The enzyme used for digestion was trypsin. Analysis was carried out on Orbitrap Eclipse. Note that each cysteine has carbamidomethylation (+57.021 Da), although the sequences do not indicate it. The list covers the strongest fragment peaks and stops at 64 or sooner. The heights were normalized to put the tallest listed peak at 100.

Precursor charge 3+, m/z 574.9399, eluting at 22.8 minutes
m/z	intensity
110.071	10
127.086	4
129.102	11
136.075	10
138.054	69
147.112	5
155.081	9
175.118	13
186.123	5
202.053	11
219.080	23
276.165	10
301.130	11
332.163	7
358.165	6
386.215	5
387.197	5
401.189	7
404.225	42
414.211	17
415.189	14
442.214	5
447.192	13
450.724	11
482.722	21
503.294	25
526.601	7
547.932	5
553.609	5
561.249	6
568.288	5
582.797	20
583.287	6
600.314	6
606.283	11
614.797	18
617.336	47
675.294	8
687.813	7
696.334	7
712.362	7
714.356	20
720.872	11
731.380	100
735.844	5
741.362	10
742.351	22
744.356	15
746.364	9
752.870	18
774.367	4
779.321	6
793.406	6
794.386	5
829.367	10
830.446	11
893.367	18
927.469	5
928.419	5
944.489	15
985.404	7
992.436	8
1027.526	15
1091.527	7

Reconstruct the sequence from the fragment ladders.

Precursor neutral mass is 1721.798 Da (m/z 574.9399, charge state 3+).

y series from the C-terminal end, starting value H2O + H+ (19.018):
y1 175.118: +156.100 = R
y2 276.165: +101.047 = T
y3 404.225: +128.060 = Q
y4 503.294: +99.069 = V
y5 617.336: +114.042 = N
y6 731.380: +114.044 = N
y7 830.446: +99.066 = V
y8 944.489: +114.043 = N
y9 1091.527: +147.038 = M(+15.99)
MH+ - last y ion: 631.28 = unidentified residues

Series: b; read from: N-terminus; start: a proton (1.007):
b2 219.080: +218.073 = a gap, perhaps A + M(+15.99), or M + S
b3 332.163: +113.083 = L/I
b? 779.321: +447.158 = unidentified residues
b? 893.367: +114.046 = N
b? 992.436: +99.069 = V

Joining the ladders at b 332.163 and y 1091.527: 300.12 = a gap, perhaps H + Y, or N + W

So far the sequence reads {218.073}L{300.12}M(+15.99)NVNNVQTR, with masses in place of the unread parts. I and L are not distinguished.

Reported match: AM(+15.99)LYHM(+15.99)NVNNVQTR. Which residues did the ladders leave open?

- AM(+15.99): calculated 218.073, observed 218.073
- YH: calculated 300.122, observed 300.12
Its calculated mass is 1721.798 Da, and the precursor gives 1721.798.

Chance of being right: 99%
Labelled peaks: y6 731.38, y5 617.34, y3 404.23, y4 503.29, b2 219.08, y6-17 714.36, y10-64^2+ 582.80, y10^2+ 614.80, y12^2+ 752.87, b7 893.37, LYH internal 414.21, y9-64 1027.53, y12-17^2+ 744.36, y8 944.49, y1 175.12, y10-17^2+ 606.28, y7 830.45, y12-64^2+ 720.87, YH internal 301.13, immonium H 110.07, immonium Y 136.08, b7-64 829.37, y2 276.17, b2-64 155.08, b8 992.44, y11^2+ 696.33, y11-17^2+ 687.81, y9 1091.53, b3 332.16, y5-17 600.31, b6 779.32, M(+15.99)LYH internal 561.25, y3-18 386.22, y8-17 927.47, p-64^3+ 553.61, y3-17 387.20, b5-64 568.29